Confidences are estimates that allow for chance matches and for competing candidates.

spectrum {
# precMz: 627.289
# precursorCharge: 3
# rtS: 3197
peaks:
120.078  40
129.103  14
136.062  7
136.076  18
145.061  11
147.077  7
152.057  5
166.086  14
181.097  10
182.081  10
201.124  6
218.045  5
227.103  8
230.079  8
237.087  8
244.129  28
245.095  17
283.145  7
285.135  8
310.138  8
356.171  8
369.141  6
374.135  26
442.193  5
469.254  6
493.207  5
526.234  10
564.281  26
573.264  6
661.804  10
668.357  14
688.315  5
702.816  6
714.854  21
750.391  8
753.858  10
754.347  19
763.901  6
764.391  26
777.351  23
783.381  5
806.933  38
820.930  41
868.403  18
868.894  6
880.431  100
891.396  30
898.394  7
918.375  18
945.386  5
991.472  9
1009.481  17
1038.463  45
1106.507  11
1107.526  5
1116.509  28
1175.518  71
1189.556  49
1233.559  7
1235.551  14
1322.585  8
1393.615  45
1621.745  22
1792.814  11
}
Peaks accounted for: y7 (777.351) | y8 (891.396) | y9 (1038.463) | y10 (1175.518) | y11 (1322.585) | y11^2 (661.804) | y12 (1393.615) | y13^2 (753.858) | y14 (1621.745) | y15^2 (868.403) | y16 (1792.814) | b2 (145.061) | b4 (374.135) | y3-18 (230.079) | y12-18^2 (688.315) | internal-AFH (356.171) | internal-IAFH (469.254) | imm(F) (120.078)
Candidate peptides:
1) SGNDIAFHFNPRFEDGG | secure
Formula: C83H114N24O27
Monoisotopic mass: 1878.8285 Da
Matched intensity: 36%
Backbone bonds with an ion: 10 of 16
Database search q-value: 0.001
Order taken from the database: P11-G17

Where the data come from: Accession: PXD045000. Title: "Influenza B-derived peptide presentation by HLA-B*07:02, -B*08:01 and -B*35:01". Sample origin: Homo sapiens. Recorded for this sample: strain: C1R.B*35:01; material: B-lymphoblastoid cells; genotype: transfected with HLA-B*35:01; treatment: uninfected; extract: HLA class I peptides immunopurified with W6/32 antibody; fraction: pool 3. There was no protease digestion in this experiment. The instrument in this experiment was Q Exactive.